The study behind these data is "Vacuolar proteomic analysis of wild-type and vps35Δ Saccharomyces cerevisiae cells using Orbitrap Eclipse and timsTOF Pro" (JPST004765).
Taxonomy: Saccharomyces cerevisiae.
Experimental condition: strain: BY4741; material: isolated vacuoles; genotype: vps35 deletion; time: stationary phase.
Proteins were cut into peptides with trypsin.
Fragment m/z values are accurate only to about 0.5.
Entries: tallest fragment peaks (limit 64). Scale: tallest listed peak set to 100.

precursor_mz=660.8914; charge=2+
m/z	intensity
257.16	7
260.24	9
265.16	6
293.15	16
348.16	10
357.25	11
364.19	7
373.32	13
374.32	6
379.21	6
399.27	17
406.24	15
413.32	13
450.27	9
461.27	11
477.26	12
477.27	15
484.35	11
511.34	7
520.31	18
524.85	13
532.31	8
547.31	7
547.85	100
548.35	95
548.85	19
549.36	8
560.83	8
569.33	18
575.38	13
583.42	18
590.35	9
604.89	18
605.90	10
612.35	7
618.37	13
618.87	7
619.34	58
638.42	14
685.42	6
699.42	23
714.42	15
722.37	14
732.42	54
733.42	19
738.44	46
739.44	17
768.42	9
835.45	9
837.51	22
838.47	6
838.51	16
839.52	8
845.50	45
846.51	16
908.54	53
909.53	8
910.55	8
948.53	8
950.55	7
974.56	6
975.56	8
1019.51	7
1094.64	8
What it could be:
* LIK(+58.01)AVYSDLLK (moderate)
Neutral mass: 1319.768 Da
Ion assignments:
y9(2+) 547.85
y8 908.54
y6 738.44
y7 837.51
b5 583.42
y6 isotope 739.44
b3 413.32
y3 373.32
y5 575.38
b4 484.35
y2 260.24
b8 948.53
y9 1094.64
y8 isotope 909.53
y7 isotope 838.47